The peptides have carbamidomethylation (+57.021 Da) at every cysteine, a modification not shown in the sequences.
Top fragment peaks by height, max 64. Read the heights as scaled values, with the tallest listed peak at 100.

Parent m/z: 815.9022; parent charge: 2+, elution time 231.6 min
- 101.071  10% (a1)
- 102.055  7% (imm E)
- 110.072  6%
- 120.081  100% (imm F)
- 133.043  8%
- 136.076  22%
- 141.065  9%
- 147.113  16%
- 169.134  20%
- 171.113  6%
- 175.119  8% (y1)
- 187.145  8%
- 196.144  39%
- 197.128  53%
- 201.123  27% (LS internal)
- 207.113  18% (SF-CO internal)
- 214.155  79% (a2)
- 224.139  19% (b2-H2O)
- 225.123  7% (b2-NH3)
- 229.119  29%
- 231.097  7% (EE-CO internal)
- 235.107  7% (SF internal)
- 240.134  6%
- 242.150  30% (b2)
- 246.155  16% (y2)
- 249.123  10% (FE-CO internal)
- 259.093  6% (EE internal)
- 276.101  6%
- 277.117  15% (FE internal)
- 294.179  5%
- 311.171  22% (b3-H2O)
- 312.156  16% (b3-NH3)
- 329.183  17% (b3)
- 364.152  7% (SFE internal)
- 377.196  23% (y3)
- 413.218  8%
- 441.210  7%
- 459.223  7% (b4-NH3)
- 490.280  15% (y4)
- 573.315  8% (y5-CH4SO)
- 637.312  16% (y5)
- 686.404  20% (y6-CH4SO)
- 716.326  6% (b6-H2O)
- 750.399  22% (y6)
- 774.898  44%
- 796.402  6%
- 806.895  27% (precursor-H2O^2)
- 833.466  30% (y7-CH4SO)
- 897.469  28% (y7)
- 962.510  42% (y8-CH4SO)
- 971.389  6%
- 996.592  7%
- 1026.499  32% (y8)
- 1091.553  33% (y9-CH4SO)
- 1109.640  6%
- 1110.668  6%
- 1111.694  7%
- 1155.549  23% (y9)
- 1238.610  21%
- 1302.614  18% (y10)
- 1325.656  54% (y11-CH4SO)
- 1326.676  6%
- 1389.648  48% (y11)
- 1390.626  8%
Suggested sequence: QLSFEEFIM(ox)LMAR (0.99)
Modifications: oxidation on M9
Molecular formula: C73H115N17O21S2
Precursor error: +0.2 ppm
Explained intensity: 71%
Bonds covered: 11 of 12
Observed mass: 1629.790 Da

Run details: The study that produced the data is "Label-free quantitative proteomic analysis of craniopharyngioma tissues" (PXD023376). Organism: Homo sapiens. Label-free proteomic comparison of the two craniopharyngioma subtypes, adamantinomatous (ACP) and papillary (PCP), using frozen tumor tissue. Six ACP and six PCP tumors were each analysed by single-run LC-MS/MS to find subtype-associated protein changes. Recorded for this sample: material: tumor tissue; clinical group: papillary craniopharyngioma. Cleavage enzyme: trypsin. Instrument used: Q Exactive Plus. Fragmentation used: HCD.